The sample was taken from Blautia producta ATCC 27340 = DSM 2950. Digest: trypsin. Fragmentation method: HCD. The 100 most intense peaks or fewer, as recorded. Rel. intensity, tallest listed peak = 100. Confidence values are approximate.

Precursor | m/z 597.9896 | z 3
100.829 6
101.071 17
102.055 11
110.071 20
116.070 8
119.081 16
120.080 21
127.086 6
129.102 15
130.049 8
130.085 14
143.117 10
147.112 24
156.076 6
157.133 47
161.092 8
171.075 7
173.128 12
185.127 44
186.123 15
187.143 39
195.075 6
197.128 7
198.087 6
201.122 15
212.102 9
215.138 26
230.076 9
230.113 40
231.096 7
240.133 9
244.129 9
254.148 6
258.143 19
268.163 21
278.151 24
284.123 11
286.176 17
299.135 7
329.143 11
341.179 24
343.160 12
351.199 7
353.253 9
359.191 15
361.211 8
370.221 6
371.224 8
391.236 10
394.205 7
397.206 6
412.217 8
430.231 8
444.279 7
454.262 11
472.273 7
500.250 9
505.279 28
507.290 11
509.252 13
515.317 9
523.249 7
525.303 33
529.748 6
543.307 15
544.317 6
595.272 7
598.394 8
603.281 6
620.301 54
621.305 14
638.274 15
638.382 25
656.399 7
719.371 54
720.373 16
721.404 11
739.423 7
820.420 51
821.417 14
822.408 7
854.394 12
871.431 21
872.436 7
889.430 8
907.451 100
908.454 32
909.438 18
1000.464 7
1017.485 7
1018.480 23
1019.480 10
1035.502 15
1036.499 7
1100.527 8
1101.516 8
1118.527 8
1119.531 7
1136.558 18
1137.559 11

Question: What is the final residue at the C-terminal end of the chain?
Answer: Lysine, K.

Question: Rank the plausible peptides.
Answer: LATLSGITQSTVDNLMK, 99%

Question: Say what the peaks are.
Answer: imm. Q 101.071, y1-H2O 129.102, y1-NH3 130.085, y1 147.112, a2 157.133, int. LS-CO 173.128, b2 185.127, int. TL-CO 187.143, int. TL-H2O 197.128, int. LS 201.122, int. TQ-H2O 212.102, int. TL 215.138, int. DN 230.076, int. TQ 230.113, int. LSG-H2O 240.133, int. LSG 258.143, b3-H2O 268.163, y2 278.151, b3 286.176, int. VDN 329.143, int. DNL 343.160, int. TLSG 359.191, int. LSGI 371.224, y3 391.236, y4 505.279, y9-H2O^2+ 509.252, a6 515.317, b6-H2O 525.303, b6 543.307, y5-NH3 603.281, y5 620.301, y5 isotope 621.305, b7-H2O 638.382, b7 656.399, y6 719.371, y6 isotope 720.373, b8-H2O 739.423, y7 820.420, y7 isotope 821.417, y8-H2O 889.430, y8 907.451, y8 isotope 908.454, y9-H2O 1017.485, y9-NH3 1018.480, y9-NH3 isotope 1019.480, y9 1035.502, y9 isotope 1036.499, y10 1136.558, y10 isotope 1137.559